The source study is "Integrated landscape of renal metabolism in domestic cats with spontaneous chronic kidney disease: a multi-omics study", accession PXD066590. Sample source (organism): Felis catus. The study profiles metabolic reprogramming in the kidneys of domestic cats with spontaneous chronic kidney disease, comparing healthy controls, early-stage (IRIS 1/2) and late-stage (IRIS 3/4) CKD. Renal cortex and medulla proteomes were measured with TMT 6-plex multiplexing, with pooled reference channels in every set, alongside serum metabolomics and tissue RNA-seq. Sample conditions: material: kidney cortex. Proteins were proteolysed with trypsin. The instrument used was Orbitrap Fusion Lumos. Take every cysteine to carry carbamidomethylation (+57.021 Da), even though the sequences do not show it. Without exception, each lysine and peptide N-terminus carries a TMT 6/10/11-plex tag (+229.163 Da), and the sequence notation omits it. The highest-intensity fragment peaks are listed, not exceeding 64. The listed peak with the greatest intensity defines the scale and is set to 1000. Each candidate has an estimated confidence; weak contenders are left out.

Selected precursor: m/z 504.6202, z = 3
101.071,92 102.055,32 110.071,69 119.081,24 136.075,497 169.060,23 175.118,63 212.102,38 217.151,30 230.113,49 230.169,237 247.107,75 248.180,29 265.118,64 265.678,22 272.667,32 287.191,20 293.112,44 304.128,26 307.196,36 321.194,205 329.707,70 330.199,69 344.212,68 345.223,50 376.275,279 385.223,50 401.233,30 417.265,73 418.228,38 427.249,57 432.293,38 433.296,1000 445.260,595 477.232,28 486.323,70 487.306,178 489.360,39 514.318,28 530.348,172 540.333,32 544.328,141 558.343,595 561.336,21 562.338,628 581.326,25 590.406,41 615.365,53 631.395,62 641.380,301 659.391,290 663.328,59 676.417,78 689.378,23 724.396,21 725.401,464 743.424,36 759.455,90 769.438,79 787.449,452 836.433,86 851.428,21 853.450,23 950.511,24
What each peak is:
376.275	y1
433.296	y2
217.151	y2²⁺
562.338	y3
725.401	y4
287.191	b1
344.212	b2
445.260	b3
558.343	b4
659.391	b5
787.449	b6
950.511	b7
544.328	y3-H2O
272.667	y3-H2O²⁺
836.433	y5-NH3
418.228	y5-H2O²⁺
427.249	b3-H2O
540.333	b4-H2O
641.380	b5-H2O
769.438	b6-H2O
417.265	a3
530.348	a4
631.395	a5
759.455	a6
212.102	int(TQ-H2O)
230.113	int(TQ)
265.118	int(YE-CO)
293.112	int(YE)
101.071	imm. Q
102.055	imm. E
136.075	imm. Y
230.169	cleaved tag
Candidate sequences:
1. GGTLTQYEGK 99%
Modified residues: only the fixed ones
Molecular formula: C61[13C]8H112N14[15N]2O21
Monoisotopic mass: 1510.8397 Da
Precursor mass error: -0.6 ppm
Matched intensity: 80%
Protein's organism: Felis catus
Observed mass: 1510.839 Da
Order not fixed by the main ion series: none